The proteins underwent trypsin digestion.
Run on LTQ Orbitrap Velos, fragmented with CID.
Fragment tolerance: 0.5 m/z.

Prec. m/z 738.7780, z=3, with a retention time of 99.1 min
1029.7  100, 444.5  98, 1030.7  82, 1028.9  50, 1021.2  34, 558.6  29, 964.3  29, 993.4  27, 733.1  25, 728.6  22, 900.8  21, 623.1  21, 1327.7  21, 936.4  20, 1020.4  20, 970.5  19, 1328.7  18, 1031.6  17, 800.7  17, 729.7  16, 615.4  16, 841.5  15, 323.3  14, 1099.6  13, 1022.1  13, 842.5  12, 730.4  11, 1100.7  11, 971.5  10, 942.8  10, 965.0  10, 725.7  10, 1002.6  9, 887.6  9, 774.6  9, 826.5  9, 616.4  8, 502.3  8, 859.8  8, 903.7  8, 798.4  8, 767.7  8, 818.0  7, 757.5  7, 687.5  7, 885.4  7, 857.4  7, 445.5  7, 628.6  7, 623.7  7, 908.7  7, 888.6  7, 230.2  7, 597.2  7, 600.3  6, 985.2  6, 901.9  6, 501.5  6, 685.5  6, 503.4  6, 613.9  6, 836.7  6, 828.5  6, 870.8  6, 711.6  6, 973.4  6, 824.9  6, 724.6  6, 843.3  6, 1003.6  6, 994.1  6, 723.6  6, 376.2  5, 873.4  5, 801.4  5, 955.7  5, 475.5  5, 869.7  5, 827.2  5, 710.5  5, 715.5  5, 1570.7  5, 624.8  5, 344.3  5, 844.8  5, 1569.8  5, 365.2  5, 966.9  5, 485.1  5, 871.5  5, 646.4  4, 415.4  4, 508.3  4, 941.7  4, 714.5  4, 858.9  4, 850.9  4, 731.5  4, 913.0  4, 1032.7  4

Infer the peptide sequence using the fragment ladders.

A precursor at m/z 738.7780 with charge 3+ means a neutral mass of 2213.312 Da.

The y series goes from the C-terminus, and its starting value is water plus a proton (19.018):
y ion 774.6: +755.6 = a gap that this step does not resolve
y ion 887.6: +113.0 = L/I
y ion 1002.6: +115.0 = D
Interval from the last y ion to the full peptide (MH+): 1211.7 = a gap that this step does not resolve

b fragments, read from the N-terminus, starting with one proton (1.007):
b1 344.3: +343.3 = N with the terminal +229.16
b3 502.3: +158.0 = a gap consistent with A + S, or G + T
b4 615.4: +113.1 = L/I
b6 841.5: +226.1 = a gap consistent with E + P, or L/I + L/I
b7 970.5: +129.0 = E
b8 1099.6: +129.1 = E
b ion 1327.7: +228.1 = a gap that this step does not resolve
b ion 1569.8: +242.1 = a gap consistent with E + L/I, or N + Q
Mass difference, last b ion to MH+ minus H2O: 626.5 = a gap that this step does not resolve

Between the cleavages of b 1099.6 and y 1002.6, by the precursor mass: 113.1 = L/I
Between the cleavages of b 1569.8 and y 774.6, by the precursor mass: 129.1 = E

Partial sequence: (tmt)-N[158.0]L[226.1]EELDLE[626.5]. Mass does not tell L from I, so L stands for either.

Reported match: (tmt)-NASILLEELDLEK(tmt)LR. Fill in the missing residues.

The gap of 158.0 is AS, calculated 158.069.
The gap of 226.1 is LL, calculated 226.168.
The gap of 626.5 is K(tmt)LR, calculated 626.443.
Whole peptide: calculated 2213.304 Da, measured 2213.312.

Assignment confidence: confident
Peak labels: 323.3 is y_3^2, 774.6 is y_4, 887.6 is y_5, 444.5 is y_5^2, 1002.6 is y_6, 558.6 is y_7^2, 623.1 is y_8^2, 687.5 is y_9^2, 800.7 is y_11^2, 900.8 is y_13^2, 936.4 is y_14^2, 344.3 is b_1, 502.3 is b_3, 615.4 is b_4, 841.5 is b_6, 970.5 is b_7, 1099.6 is b_8, 1327.7 is b_10, 1569.8 is b_12, 964.3 is b_13^2, 1020.4 is b_14^2, 757.5 is y_4-NH3, 710.5 is b_5-H2O, 733.1 is precursor-H2O^3, 616.4 is b_4 13C, 888.6 is y_5 13C, 971.5 is b_7 13C, 1003.6 is y_6 13C, 1100.7 is b_8 13C, 1328.7 is b_10 13C, 1570.7 is b_12 13C